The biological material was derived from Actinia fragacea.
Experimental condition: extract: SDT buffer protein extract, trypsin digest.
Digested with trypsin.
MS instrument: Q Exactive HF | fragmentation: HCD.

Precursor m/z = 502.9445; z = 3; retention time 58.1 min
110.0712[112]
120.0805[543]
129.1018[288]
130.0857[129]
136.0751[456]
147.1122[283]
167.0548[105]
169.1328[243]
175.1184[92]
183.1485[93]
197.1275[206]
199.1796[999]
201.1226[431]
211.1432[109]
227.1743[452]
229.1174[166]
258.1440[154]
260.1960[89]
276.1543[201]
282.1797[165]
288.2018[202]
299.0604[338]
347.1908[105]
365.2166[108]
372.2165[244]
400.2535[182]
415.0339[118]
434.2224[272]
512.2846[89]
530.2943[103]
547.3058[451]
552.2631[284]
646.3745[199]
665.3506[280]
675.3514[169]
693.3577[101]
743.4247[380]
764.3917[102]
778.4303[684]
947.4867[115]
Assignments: F immonium (120.0805); y1-H2O (129.1018); y1-NH3 (130.0857); Y immonium (136.0751); y1 (147.1122); internal PV-CO (169.1328); internal PL-CO (183.1485); internal PV (197.1275); internal IS (201.1226); internal PL (211.1432); y2-H2O (258.1440); y2 (276.1543); internal PLA (282.1797); y3 (347.1908); y7 2+ (372.2165); y4 (434.2224); b5-H2O (512.2846); b5 (530.2943); y5 (547.3058); y6 (646.3745); b6-H2O (675.3514); b6 (693.3577); y7 (743.4247); b7 (764.3917)
Candidates, best first: {"FPLATYAPVISAEK": "almost certain"}
Modified residues: none | Formula: C72H111N15O20 | Theoretical neutral mass: 1505.8130 Da | Share of listed intensity explained: 56% | Bonds covered: 9 of 13 | Termini: one end was not made by the enzyme | Stretches of unproven order: F1-T5